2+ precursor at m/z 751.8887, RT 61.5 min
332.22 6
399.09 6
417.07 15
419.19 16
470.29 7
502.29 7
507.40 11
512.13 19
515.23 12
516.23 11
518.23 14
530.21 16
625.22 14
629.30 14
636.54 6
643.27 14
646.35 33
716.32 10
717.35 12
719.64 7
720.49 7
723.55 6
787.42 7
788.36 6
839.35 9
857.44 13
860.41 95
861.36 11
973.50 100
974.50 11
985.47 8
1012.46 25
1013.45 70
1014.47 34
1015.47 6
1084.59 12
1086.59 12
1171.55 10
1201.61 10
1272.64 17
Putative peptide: TEADIIDVQVSNAK
Estimated probability: 99%
Other candidates: -
Calculated monoisotopic mass: 1501.7624 Da; Error: +0.3 ppm; Explained intensity: 67%; Backbone bonds with an ion: 9 of 13; Protein match: Lipoprotein (mhp424, Q600N1); Observed mass: 1501.763 Da; Order taken from the database: T1-E2, D7-V8, N12-K14
Fragment assignments:
- y3, 332.22
- b4-18, 399.09
- b4, 417.07
- y4, 419.19
- a5, 502.29
- b5-18, 512.13
- y5, 518.23
- b5, 530.21
- b6-18, 625.22
- y6-17, 629.30
- b6, 643.27
- y6, 646.35
- b8-18, 839.35
- b8, 857.44
- y8, 860.41
- y8 13C, 861.36
- y9, 973.50
- y9 13C, 974.50
- b9, 985.47
- b10, 1084.59
- y10, 1086.59
- b11, 1171.55
- y11, 1201.61
- y12, 1272.64

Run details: Species listed for the study: Mesomycoplasma hyopneumoniae 232 and Mycoplasma feriruminatoris. Proteolysis: trypsin. The spectra come from LTQ Orbitrap Velos, and fragmentation was by CID. Fragment masses are of low resolution, good to about 0.5 m/z.